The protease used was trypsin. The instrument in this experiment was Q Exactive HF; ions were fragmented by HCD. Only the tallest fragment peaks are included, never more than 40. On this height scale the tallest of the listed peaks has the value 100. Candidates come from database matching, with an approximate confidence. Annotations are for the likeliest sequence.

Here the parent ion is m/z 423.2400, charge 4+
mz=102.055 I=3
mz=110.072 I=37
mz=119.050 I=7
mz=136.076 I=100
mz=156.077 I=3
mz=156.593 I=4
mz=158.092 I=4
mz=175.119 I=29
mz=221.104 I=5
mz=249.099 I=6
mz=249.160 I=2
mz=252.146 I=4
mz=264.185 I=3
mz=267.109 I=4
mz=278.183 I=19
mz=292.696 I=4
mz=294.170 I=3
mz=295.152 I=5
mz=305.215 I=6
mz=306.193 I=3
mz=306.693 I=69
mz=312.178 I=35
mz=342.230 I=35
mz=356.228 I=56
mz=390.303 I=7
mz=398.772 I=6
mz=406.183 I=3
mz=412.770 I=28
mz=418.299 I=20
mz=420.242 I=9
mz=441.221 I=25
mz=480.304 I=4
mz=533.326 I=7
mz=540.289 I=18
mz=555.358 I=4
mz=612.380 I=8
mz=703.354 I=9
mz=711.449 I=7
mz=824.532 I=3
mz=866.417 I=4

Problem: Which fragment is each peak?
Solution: 175.119 y1 +R, 312.178 y2 +H, 156.593 y2++, 441.221 y3 +E, 540.289 y4 +V, 703.354 y5 +Y, 866.417 y6 +Y, 418.299 b1 +(tmtpro)-I, 555.358 b2 +H, 278.183 b2++, 612.380 b3 +G, 306.693 b3++, 711.449 b4 +V, 356.228 b4++, 824.532 b5 +L, 412.770 b5++, 158.092 y1-NH3, 294.170 y2-H2O, 295.152 y2-NH3, 390.303 a1, 249.099 internal EH-H2O, 267.109 internal EH, 102.055 imm. E, 110.072 imm. H, 136.076 imm. Y, 305.215 cleaved tag

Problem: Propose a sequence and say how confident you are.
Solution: (tmtpro)-IHGVLYYVEHR [0.99]